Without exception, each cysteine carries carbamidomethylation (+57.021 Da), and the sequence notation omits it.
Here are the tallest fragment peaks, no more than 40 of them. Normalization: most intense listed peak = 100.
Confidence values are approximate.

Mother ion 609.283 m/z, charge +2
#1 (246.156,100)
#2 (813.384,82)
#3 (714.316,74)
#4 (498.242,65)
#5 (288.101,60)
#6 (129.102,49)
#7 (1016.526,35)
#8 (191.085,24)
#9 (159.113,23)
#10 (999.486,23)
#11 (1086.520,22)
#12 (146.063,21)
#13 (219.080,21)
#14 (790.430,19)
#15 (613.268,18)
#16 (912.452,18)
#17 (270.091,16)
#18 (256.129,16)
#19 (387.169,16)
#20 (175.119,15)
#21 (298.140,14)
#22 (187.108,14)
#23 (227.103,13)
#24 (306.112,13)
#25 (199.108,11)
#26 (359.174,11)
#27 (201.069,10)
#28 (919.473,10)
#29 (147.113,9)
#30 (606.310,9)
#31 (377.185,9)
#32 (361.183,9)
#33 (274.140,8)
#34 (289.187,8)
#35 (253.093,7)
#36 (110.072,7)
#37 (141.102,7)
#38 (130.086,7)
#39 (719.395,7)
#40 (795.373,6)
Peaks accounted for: 175.119: y1 +R, 246.156: y2 +A, 361.183: y3 +D, 498.242: y4 +H, 613.268: y5 +D, 714.316: y6 +T, 813.384: y7 +V, 912.452: y8 +V, 999.486: y9 +S, 1086.520: y10 +S, 219.080: b2 +MS, 306.112: b3 +S, 795.373: y7-H2O, 201.069: b2-H2O, 288.101: b3-H2O, 387.169: b4-H2O, 191.085: a2, 159.113: internal SV-CO, 187.108: internal SV, 253.093: internal DH, 256.129: internal SSV-H2O, 274.140: internal SSV, 110.072: Imm-H
Assignment: MSSVVTDHDAR - 99%
PTMs: none; Theoretical neutral mass: 1216.5506 Da; Bonds covered: 10 of 10; Precursor neutral mass: 1216.551 Da; Stretches of unproven order: none

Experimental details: Organisms in this study: Spodoptera frugiperda and Trichoplusia ni. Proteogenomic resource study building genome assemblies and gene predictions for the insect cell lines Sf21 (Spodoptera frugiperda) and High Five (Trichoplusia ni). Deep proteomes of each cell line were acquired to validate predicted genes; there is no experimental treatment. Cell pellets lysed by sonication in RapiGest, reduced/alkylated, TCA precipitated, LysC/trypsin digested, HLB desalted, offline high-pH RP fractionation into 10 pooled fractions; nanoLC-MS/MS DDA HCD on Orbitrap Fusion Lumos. Recorded for this sample: strain: Sf21; material: cells; extract: tryptic peptides, high pH reversed-phase prefractionated; method: MaxQuant Andromeda peak list, HCD FTMS. Cleaved with trypsin. Where isotope peaks gave a fragment's charge, it was converted to its singly charged m/z.